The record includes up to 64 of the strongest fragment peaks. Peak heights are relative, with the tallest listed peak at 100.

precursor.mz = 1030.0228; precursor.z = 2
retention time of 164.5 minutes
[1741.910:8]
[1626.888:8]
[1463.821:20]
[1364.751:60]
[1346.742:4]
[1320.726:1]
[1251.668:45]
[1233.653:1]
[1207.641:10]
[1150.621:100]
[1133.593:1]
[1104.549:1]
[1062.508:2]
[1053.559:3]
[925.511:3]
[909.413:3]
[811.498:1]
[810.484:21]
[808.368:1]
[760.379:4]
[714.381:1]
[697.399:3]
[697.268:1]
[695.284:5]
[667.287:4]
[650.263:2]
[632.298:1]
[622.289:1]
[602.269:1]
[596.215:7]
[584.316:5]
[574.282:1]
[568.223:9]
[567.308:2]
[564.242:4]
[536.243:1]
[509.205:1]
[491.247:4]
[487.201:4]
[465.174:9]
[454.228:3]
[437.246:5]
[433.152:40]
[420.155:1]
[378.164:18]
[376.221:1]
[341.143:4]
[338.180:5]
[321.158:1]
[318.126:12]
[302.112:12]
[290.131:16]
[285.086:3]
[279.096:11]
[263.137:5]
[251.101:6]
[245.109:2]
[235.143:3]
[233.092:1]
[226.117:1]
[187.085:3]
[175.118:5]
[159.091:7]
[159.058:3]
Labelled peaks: y1 +R 175.12 | y2 +Y 338.18 | y3 +V 437.25 | y4 +F 584.32 | y5 +L 697.40 | y6 +I 810.48 | y7 +D 925.51 | y8 +Q 1053.56 | y9 +P 1150.62 | y10 +T 1251.67 | y11 +L 1364.75 | y12 +V 1463.82 | y13 +Y 1626.89 | y14 +D 1741.91 | b2 +MW 318.13 | b3 +D 433.15 | b4 +Y 596.22 | b5 +V 695.28 | b6 +L 808.37 | b7 +T 909.41 | y2-NH3 321.16 | y9-NH3 1133.59 | y10-H2O 1233.65 | y11-H2O 1346.74 | a2 290.13 | a4 568.22 | a5 667.29 | PQ internal 226.12 | YV-CO internal 235.14 | DY-CO internal 251.10 | YV internal 263.14 | DY internal 279.10 | WD internal 302.11 | PQD internal 341.14 | YVL internal 376.22 | DYV internal 378.16 | PQDI internal 454.23 | WDY internal 465.17 | DYVL internal 491.25 | WDYV internal 564.24 | PQDIL internal 567.31 | PQDILF internal 714.38 | imm(W) 159.09
Ranked matches: {"MWDYVLTPQDILFVYR": "99%"}
Modified residues: none
Monoisotopic mass: 2058.0285 Da
Error: +1.3 ppm
Explained intensity: 91%
Order not shown by the fragments: M1-W2

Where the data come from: Proteins were cut into peptides with trypsin. Analysis was carried out on Q Exactive Plus.